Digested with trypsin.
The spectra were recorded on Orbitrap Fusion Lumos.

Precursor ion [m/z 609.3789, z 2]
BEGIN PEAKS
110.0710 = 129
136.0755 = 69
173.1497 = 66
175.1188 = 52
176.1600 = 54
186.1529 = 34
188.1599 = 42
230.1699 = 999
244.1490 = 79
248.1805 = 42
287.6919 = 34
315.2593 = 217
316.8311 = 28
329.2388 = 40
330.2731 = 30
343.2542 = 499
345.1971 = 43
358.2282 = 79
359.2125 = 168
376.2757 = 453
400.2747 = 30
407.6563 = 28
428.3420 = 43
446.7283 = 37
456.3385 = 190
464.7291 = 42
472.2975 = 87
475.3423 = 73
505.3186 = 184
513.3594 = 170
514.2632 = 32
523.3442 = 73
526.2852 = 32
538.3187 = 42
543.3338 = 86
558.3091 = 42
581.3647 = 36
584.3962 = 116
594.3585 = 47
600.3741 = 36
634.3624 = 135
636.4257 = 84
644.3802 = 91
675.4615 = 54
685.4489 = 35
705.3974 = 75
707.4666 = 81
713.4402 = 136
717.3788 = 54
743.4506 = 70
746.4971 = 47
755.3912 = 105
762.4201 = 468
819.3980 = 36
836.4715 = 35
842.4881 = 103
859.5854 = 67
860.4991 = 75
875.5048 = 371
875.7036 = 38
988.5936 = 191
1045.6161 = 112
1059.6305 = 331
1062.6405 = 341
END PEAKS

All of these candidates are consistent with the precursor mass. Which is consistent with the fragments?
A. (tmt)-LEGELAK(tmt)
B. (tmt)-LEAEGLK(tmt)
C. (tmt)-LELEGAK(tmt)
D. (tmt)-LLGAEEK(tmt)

D, that is, (tmt)-LLGAEEK(tmt). The b and y ion matches total 5 for A, 6 for B, 5 for C and 12 for D.

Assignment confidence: confident
Explained peaks: {"376.2757": "y1", "505.3186": "y2", "634.3624": "y3", "705.3974": "y4", "762.4201": "y5", "875.5048": "y6", "343.2542": "b1", "456.3385": "b2", "513.3594": "b3", "584.3962": "b4", "713.4402": "b5", "842.4881": "b6", "315.2593": "a1", "428.3420": "a2", "685.4489": "a5", "600.3741": "p-H2O(2+)", "230.1699": "cleaved tag"}